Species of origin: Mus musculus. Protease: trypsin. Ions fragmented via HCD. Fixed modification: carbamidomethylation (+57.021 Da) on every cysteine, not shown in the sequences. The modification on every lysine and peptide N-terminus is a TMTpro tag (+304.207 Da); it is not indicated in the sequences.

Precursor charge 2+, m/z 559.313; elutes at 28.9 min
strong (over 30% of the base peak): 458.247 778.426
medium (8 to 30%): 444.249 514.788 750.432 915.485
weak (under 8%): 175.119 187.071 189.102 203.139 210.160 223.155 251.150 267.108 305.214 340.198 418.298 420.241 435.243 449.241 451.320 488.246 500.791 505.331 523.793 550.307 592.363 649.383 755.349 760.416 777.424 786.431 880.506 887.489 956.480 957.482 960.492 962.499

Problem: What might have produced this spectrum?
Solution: LSSGEHIA [99%]

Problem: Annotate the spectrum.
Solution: [(187.071, "internal GE"), (203.139, "y_2+"), (223.155, "internal HI-CO"), (251.150, "internal HI"), (267.108, "internal EH"), (305.214, "intact tag"), (340.198, "y_3+"), (418.298, "b_1+"), (449.241, "b_6-H2O++"), (458.247, "b_6++"), (505.331, "b_2+"), (514.788, "b_7++"), (550.307, "p-H2O++"), (592.363, "b_3+"), (649.383, "b_4+"), (750.432, "a_5+"), (760.416, "b_5-H2O+"), (778.426, "b_5+"), (887.489, "a_6+"), (915.485, "b_6+")]

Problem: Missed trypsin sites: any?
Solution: Missed sites: 0.

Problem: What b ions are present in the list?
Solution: b1, b2, b3, b4, b5, b6 and b7.

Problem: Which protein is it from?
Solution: Complex I assembly factor ACAD9, mitochondrial (Acad9, Q8JZN5), residues 173 to 180.

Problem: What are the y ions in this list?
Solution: y2 and y3.